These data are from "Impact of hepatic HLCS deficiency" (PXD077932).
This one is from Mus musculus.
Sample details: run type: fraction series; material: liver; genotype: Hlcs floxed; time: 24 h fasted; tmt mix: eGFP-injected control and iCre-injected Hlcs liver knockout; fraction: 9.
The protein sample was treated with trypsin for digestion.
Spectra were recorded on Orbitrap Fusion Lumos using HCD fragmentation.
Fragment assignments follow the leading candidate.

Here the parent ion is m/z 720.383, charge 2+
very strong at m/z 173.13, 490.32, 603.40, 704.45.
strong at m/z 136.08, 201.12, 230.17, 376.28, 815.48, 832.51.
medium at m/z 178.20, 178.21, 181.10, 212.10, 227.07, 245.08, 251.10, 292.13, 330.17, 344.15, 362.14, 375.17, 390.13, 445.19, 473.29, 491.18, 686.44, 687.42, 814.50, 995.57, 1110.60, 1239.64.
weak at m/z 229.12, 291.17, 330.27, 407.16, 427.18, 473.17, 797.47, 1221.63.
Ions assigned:
Y immonium	136.08
a2	173.13
b2	201.12
int ED-H2O	227.07
int VE	229.12
whole tag	230.17
int ED	245.08
int YQ	292.13
b3	330.17
int VED	344.15
y1	376.28
int DYQ	407.16
b4-H2O	427.18
b4	445.19
y2-NH3	473.29
y2	490.32
y3	603.40
y4-H2O	686.44
y4-NH3	687.42
y4	704.45
y5-H2O	814.50
y5-NH3	815.48
y5	832.51
y6	995.57
y7	1110.60
y8-H2O	1221.63
y8	1239.64
Peptide call: TVEDYQTLNK[+229.1629] [very strong]
Elemental formula: C60[13C]4H103N14[15N]O22; Organism: Mus musculus; Observed mass: 1438.751 Da